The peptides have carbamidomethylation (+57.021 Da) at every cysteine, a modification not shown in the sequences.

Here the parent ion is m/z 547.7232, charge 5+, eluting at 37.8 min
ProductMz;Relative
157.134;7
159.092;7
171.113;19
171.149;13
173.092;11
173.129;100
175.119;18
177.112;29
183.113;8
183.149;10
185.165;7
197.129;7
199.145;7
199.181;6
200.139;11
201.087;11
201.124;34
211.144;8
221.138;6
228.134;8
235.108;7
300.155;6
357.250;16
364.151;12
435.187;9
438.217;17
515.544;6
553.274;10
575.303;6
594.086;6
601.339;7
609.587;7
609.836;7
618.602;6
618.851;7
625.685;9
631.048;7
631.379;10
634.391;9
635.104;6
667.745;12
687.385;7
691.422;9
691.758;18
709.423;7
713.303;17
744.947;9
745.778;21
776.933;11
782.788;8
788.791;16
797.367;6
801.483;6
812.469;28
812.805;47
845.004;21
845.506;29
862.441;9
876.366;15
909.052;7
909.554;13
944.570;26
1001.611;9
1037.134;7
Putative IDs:
- TVVAEYAIAKSLAAKQRVIYTTPIK, very high
Mods: none
Molecular formula: C126H212N32O35
Calculated mass: 2733.5793 Da
Intensity explained: 65%
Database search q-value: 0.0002
Source protein: RNA helicase (Mtr4, Q9Y134)
Stretches of unproven order: T1-V2, A14-T22, P23-K25
Peak identities: y(3) +PIK 357.250; y(12) 2+ 709.423; y(13) 2+ +A 744.947; y(14) 2+ +L 801.483; y(15) 2+ +S 845.004; y(16) 2+ +K 909.052; y(17) 2+ +A 944.570; y(18) 3+ +I 667.745; y(19) 3+ +A 691.422; y(20) 3+ +Y 745.778; y(21) 3+ +E 788.791; y(22) 3+ +A 812.469; b(2) +TV 201.124; y(4)-NH3 2+ 221.138; b(2)-H2O 183.113; a(2) 173.129; internal-VA 171.113; internal-VV-CO 171.149; internal-AE-CO 173.092; internal-PI-CO 183.149; internal-VV 199.145; internal-AK 200.139; internal-AE 201.087; internal-PI 211.144; internal-YA 235.108; internal-VAE 300.155; internal-AEY 364.151; internal-AEYA 435.187; y(19) 3+ isotope 691.758; y(22) 3+ isotope 812.805; y(15) 2+ isotope 845.506; y(16) 2+ isotope 909.554

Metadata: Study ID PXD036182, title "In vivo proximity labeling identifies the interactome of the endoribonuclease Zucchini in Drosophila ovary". The sample originates from Drosophila melanogaster. Cleaved with trypsin. The instrument in this experiment was Orbitrap Eclipse; ions were fragmented by HCD.